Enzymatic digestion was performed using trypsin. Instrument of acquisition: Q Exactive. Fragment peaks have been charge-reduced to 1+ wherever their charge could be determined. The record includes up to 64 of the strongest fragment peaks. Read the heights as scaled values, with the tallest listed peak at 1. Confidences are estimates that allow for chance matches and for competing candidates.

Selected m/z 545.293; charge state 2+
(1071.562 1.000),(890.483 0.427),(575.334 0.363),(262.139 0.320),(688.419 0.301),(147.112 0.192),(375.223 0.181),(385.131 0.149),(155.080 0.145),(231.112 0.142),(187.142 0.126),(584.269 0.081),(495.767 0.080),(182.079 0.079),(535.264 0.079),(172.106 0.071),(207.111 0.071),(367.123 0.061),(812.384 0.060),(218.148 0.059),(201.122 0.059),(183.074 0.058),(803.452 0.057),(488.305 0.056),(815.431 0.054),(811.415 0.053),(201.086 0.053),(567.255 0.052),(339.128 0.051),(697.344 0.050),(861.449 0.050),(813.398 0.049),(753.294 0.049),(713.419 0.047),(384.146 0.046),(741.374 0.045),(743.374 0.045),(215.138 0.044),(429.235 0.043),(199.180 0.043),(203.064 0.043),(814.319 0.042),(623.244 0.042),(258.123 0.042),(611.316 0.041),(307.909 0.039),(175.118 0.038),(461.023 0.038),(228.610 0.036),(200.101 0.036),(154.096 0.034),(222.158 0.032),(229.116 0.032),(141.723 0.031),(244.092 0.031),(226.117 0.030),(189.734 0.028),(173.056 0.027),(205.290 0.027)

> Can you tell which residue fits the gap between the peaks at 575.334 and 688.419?
They sit 113.085 apart, and that matches leucine or isoleucine (L/I) (residue mass 113.084).

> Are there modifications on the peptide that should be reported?
Modifications to report: none.

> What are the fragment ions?
| m/z | ion |
|---|---|
| 147.112 | y1 |
| 262.139 | y2 |
| 375.223 | y3 |
| 488.305 | y4 |
| 575.334 | y5 |
| 688.419 | y6 |
| 803.452 | y7 |
| 890.483 | y8 |
| 200.101 | b2 |
| 183.074 | b2-17 |
| 384.146 | b4-18 |
| 385.131 | b4-17 |
| 584.269 | b6-18 |
| 697.344 | b7-18 |
| 811.415 | b8-17 |
| 172.106 | a2 |
| 201.122 | internal LS |
| 203.064 | internal SD |
| 229.116 | internal DL |
| 429.235 | internal DLSL |

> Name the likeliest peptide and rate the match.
{"QASDLSLIDK": "almost certain"}